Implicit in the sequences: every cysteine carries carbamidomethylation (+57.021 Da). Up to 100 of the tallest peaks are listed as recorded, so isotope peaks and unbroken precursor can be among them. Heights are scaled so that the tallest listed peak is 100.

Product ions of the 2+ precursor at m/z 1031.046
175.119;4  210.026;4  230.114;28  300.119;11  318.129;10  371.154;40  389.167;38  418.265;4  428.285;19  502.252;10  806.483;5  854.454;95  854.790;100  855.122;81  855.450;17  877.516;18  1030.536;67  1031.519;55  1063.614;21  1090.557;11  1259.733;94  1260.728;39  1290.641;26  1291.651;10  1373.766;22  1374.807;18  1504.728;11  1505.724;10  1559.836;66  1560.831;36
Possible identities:
- TDTAIGENPVSVAFAAVSLAK	90%
Modified residues: none | Share of listed intensity explained: 43% | Bond coverage: 9 of 20 | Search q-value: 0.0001 | Taxon: Pseudomonas putida | Neutral mass: 2060.077 Da
Ion assignments:
mz,ion
418.265,y4
806.483,y8
877.516,y9 +A
1063.614,y11 +SV
1259.733,y13 +PV
1373.766,y14 +N
1559.836,y16 +GE
318.129,b3 +TDT
389.167,b4 +A
502.252,b5 +I
300.119,b3-H2O
371.154,b4-H2O
1260.728,y13 isotope
1560.831,y16 isotope

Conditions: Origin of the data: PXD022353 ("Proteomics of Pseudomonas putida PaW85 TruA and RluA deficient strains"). Sample source (organism): Pseudomonas putida KT2440. Enzyme: trypsin. Analysis was carried out on LTQ Orbitrap XL.